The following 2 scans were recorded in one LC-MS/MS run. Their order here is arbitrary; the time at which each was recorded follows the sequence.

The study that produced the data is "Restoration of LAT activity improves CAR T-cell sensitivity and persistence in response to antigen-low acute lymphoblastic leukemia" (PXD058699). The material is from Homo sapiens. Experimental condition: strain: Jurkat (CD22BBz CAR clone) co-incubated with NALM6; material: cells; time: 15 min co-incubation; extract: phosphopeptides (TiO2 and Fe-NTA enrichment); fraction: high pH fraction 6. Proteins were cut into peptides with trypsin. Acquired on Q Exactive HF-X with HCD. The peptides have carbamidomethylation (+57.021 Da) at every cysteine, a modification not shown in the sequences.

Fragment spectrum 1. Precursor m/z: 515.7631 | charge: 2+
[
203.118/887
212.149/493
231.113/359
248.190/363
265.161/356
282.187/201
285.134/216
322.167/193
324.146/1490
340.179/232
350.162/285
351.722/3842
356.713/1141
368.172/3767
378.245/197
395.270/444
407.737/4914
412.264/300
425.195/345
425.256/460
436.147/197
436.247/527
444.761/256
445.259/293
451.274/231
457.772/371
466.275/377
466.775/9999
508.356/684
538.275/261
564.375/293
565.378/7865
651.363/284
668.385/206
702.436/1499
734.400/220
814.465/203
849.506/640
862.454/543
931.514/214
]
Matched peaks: y2+ 282.19, y3+ 395.27, y4+ 508.36, y5+ 565.38, y6+ 702.44, y6++ 351.72, y7+ 849.51, y7++ 425.26, y2-NH3+ 265.16, y3-NH3+ 378.25, b2-H3PO4+ 231.11, b3-H3PO4+ 368.17, b4-H3PO4+ 425.20, b5-H3PO4+ 538.28, b6-H3PO4+ 651.36, parent-H3PO4++ 466.78, int FH 285.13
Top candidate: T(+79.97)FHGLLTR(+6.02)
Confidence: 0.99
tR = 52.6 min

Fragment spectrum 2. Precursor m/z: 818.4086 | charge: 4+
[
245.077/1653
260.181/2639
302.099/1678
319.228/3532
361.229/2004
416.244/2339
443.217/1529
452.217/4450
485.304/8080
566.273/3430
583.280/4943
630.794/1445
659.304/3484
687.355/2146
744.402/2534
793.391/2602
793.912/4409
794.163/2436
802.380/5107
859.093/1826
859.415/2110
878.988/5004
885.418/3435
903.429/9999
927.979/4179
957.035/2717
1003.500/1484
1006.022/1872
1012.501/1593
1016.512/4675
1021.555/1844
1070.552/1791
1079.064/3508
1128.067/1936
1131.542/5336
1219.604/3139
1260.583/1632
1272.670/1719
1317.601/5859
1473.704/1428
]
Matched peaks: y3+ 319.23, y5+ 583.28, y14++ 793.39, y17++ 927.98, y19++ 1006.02, y20++ 1070.55, y21++ 1128.07, b2+ 260.18, b3+ 361.23, b6+ 687.36, b7+ 802.38, b8+ 903.43, b8++ 452.22, b9+ 1016.51, b10+ 1131.54, b10++ 566.27, b11+ 1260.58, b11++ 630.79, b12+ 1317.60, b12++ 659.30, b14+ 1473.70, b19++ 1012.50, b23++ 1219.60, b24+++ 859.09, y5-H3PO4+ 485.30, y14-H3PO4++ 744.40, y17-H3PO4++ 878.99, y19-H3PO4++ 957.04, y20-H3PO4++ 1021.56, y21-H3PO4++ 1079.06, b8-H2O+ 885.42, b8-H2O++ 443.22, b19-H2O++ 1003.50, parent-H3PO4++++ 793.91, int DE 245.08, int DEG 302.10, parent-H3PO4++++ isotope 794.16
Top candidate: R(+6.02)PTPNDDTLDEGVGLVHSNIATEHIPS(+79.97)PAK(+4.03)
Confidence: 0.99
tR = 83.5 min